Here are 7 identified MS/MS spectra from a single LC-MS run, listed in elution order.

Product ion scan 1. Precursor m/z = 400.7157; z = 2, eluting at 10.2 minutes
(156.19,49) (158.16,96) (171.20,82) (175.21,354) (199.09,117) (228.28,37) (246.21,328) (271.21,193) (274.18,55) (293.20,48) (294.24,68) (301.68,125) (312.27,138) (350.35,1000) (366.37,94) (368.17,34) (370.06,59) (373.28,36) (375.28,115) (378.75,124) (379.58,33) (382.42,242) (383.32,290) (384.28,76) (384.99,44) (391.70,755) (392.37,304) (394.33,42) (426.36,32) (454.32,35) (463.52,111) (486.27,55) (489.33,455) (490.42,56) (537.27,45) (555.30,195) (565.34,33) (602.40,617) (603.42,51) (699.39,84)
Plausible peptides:
1. TPLNEAR [99%]
Modifications: none
Chemical formula: C33H57N11O12
Bonds covered: 6 of 6
Fragment assignments: y1-NH3 = 158.16, a2 = 171.20, y1 = 175.21, b2 = 199.09, y2-H2O = 228.28, y2 = 246.21, b3-H2O = 294.24, y5 2+ = 301.68, b3 = 312.27, y6 2+ = 350.35, y3 = 375.28, precursor-H2O 2+ = 391.70, b4 = 426.36, y4 = 489.33, y4 isotope = 490.42, b5-H2O = 537.27, b5 = 555.30, y5 = 602.40, y5 isotope = 603.42, y6 = 699.39

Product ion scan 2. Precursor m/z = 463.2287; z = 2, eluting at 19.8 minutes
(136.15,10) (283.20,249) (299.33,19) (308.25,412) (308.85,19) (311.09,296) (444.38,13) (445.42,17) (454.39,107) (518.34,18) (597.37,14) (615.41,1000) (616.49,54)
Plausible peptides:
1. FYPTQNR [90%]
Modifications: none
Chemical formula: C42H60N12O12
Bonds covered: 1 of 6
Fragment assignments: imm Y = 136.15, a2 = 283.20, y5 2+ = 308.25, b2 = 311.09, precursor-H2O 2+ = 454.39, y5 = 615.41, y5 isotope = 616.49

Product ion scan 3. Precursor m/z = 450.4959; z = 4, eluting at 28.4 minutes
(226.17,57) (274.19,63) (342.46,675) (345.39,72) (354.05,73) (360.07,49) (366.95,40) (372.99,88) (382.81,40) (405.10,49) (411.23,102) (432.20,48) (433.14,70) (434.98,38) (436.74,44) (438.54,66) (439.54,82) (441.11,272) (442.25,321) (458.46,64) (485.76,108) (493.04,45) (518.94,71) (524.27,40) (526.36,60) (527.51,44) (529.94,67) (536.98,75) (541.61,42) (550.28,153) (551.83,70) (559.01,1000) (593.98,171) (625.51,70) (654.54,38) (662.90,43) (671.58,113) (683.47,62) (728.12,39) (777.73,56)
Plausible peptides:
1. SKEGDRVETNPQLVVK [90%]
Modifications: none
Chemical formula: C76H131N23O27
Bonds covered: 3 of 15
Fragment assignments: y6 2+ = 342.46, b10 3+ = 372.99, y8-H2O 2+ = 441.11, b8-H2O 2+ or b12-H2O 3+ = 442.25, y4 = 458.46, b13 3+ or y13 3+ = 485.76, b10 2+ = 559.01, b12 2+ = 671.58, y6 = 683.47, b14 2+ = 777.73

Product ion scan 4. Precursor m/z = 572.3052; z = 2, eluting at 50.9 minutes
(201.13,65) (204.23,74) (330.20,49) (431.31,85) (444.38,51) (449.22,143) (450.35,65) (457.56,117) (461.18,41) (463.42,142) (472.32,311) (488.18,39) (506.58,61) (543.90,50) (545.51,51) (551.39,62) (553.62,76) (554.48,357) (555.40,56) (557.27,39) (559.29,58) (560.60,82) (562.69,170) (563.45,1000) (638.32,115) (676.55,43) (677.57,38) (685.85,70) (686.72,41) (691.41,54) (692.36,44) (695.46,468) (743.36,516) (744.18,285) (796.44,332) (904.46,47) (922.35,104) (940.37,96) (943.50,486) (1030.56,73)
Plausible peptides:
1. LSFTGSTFVGK [99%]
Modifications: none
Chemical formula: C53H82N12O16
Bonds covered: 7 of 10
Fragment assignments: b2 = 201.13, y2 = 204.23, b3-H2O = 330.20, b4-H2O = 431.31, b4 = 449.22, y9-H2O 2+ = 463.42, y9 2+ = 472.32, b5-H2O = 488.18, y5 = 551.39, precursor-H2O 2+ = 563.45, y6 = 638.32, b7-H2O = 676.55, y7 = 695.46, y8 = 796.44, b9-H2O = 922.35, b9 = 940.37, y9 = 943.50, y10 = 1030.56

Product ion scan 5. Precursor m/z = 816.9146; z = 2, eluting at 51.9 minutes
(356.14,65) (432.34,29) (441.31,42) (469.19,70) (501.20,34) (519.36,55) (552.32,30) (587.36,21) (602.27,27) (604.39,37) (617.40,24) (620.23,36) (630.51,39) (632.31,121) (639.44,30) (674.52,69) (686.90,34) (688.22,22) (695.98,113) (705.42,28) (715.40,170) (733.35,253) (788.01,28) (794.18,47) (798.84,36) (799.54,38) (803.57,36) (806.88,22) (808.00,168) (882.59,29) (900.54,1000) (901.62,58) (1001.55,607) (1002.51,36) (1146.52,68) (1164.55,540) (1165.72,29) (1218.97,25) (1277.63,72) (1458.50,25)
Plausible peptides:
1. LELIYTPEGGQEQR [99%]
Modifications: none
Chemical formula: C71H113N19O25
Bonds covered: 9 of 13
Fragment assignments: b3 = 356.14, y3 = 432.34, a4 = 441.31, b4 = 469.19, y9 2+ = 501.20, a5 = 604.39, y5 = 617.40, b5 = 632.31, y11 2+ = 639.44, y6 = 674.52, y12 2+ = 695.98, a6 = 705.42, b6-H2O = 715.40, b6 = 733.35, y7 = 803.57, precursor-H2O 2+ = 808.00, y8-H2O = 882.59, y8 = 900.54, y8 isotope = 901.62, y9 = 1001.55, y9 isotope = 1002.51, y10-H2O = 1146.52, y10 = 1164.55, y10 isotope = 1165.72, y11 = 1277.63

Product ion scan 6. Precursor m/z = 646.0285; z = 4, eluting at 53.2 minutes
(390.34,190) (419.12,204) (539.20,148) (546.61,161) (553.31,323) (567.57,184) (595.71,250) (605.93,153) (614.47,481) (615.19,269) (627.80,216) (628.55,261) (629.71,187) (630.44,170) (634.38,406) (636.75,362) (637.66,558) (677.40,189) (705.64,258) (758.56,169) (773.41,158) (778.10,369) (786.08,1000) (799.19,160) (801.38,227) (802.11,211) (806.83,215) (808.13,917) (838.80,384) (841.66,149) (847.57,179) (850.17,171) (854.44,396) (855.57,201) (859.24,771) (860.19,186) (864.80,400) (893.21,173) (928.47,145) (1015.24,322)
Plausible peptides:
1. YSKEEDLDDM[+15.9949]EKDLGDEYGWK [99%]
Modifications: oxidation on M10
Chemical formula: C111H161N25O44S
Bonds covered: 10 of 20
Fragment assignments: y3 = 390.34, y4 = 553.31, y10 2+ = 605.93, b16 3+ = 634.38, b11-H2O 2+ or b17 3+ = 677.40, y19 3+ = 778.10, y13 2+ = 801.38, b13 2+ = 808.13, y7 = 854.44, y7 isotope = 855.57, y14 2+ = 859.24, b14 2+ = 864.80, b15 2+ = 893.21, b17 2+ = 1015.24

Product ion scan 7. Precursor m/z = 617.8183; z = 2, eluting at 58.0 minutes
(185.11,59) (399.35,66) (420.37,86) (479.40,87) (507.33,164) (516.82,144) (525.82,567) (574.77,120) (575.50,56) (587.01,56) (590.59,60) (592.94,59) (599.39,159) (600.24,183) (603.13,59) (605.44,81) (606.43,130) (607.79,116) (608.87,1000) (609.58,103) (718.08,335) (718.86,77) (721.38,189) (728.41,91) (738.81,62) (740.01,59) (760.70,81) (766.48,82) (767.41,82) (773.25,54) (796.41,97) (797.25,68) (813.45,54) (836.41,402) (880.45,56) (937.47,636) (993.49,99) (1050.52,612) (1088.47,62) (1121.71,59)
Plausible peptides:
1. LALTDDVSSWK [99%]
Modifications: none
Chemical formula: C55H87N13O19
Bonds covered: 9 of 10
Fragment assignments: b2 = 185.11, b4 = 399.35, y3 = 420.37, y4 = 507.33, y9-H2O 2+ = 516.82, y9 2+ = 525.82, y5 = 606.43, precursor-H2O 2+ = 608.87, y6 = 721.38, b7 = 728.41, y7 = 836.41, y8 = 937.47, y9 = 1050.52, b10 = 1088.47, y10 = 1121.71

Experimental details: Sampled organism(s): Magallana gigas. Experimental condition: material: gill mitochondria. For digestion, trypsin was used. Peptide fragmentation: CID. The fragment scans are low resolution (about ±0.5 m/z).